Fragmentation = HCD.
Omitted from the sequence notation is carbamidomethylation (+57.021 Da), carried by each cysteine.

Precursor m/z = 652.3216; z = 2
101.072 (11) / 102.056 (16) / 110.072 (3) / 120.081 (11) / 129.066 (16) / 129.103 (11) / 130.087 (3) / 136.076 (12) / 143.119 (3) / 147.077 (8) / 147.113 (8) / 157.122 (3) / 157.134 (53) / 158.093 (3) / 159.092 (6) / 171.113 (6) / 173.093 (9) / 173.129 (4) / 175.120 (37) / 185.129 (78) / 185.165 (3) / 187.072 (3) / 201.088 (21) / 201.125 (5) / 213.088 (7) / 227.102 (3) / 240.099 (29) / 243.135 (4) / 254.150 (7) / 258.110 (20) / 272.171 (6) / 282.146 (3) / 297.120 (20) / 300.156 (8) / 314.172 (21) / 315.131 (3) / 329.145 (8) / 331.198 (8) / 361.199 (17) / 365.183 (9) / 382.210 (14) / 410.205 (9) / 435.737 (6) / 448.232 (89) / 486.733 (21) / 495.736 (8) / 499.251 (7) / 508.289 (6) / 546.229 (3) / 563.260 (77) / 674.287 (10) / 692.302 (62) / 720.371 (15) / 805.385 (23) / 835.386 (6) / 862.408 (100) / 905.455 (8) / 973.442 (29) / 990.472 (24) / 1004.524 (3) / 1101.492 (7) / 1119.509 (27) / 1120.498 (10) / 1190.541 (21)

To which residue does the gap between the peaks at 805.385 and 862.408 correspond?
The gap equals 57.023 and corresponds to glycine (G), which has a residue mass of 57.021.

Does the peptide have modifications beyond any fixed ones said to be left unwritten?
Yes, the peptide carries deamidation on N8.

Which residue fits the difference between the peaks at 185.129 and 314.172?
The two peaks differ by 129.043; this matches glutamate (E), residue mass 129.043.

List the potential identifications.
#1 IAEQGLEN[+0.9840]SWR 0.99

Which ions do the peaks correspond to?
101.072 = immonium Q, 102.056 = immonium E, 143.119 = internal GL-CO, 157.134 = a2, 158.093 = y1-NH3, 159.092 = immonium W, 171.113 = internal GL, 173.093 = internal AE-CO, 175.120 = y1, 185.129 = b2, 201.088 = internal AE, 240.099 = internal EQ-H2O, 243.135 = internal LE, 258.110 = internal EQ, 282.146 = internal GLE-H2O, 297.120 = internal EQG-H2O, 300.156 = internal GLE, 314.172 = b3, 315.131 = internal EQG, 329.145 = internal AEQ, 361.199 = y2, 448.232 = y3, 486.733 = y8-H2O²⁺, 495.736 = y8²⁺, 499.251 = b5, 546.229 = y4-NH3, 563.260 = y4, 674.287 = y5-H2O, 692.302 = y5, 805.385 = y6, 862.408 = y7, 973.442 = y8-NH3, 990.472 = y8, 1101.492 = y9-H2O, 1119.509 = y9, 1190.541 = y10

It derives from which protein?
Alanine--glyoxylate aminotransferase (AGXT, P21549), residues 279 to 289.